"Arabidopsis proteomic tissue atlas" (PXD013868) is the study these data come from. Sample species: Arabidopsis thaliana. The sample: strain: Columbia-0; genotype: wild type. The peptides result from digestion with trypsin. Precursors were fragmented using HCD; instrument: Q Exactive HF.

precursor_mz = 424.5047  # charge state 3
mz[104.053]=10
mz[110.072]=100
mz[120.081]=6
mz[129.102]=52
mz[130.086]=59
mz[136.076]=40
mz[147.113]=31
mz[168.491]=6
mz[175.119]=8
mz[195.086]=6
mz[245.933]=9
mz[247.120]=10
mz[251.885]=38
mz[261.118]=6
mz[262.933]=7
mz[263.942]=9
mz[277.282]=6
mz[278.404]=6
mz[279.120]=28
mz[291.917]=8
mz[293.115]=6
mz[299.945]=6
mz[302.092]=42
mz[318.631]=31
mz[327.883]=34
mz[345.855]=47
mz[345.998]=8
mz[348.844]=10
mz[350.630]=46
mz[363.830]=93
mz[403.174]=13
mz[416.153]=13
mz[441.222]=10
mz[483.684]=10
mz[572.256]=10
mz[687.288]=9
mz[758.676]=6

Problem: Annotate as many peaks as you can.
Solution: [(147.113, "y(1) +K"), (441.222, "y(3) +YM"), (572.256, "y(4) +M"), (687.288, "y(5) +D"), (293.115, "b(4)(2+)"), (350.630, "b(5)(2+) +D"), (416.153, "b(6)(2+) +M"), (129.102, "y(1)-18"), (130.086, "y(1)-17"), (403.174, "precursor-64(3+)"), (104.053, "immonium M"), (110.072, "immonium H"), (136.076, "immonium Y")]

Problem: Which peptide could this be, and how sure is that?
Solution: HM(+15.99)YHDMYMK (prob. 98%)

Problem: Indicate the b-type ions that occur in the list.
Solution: b4, b5 and b6.

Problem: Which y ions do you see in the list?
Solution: y1, y3, y4 and y5.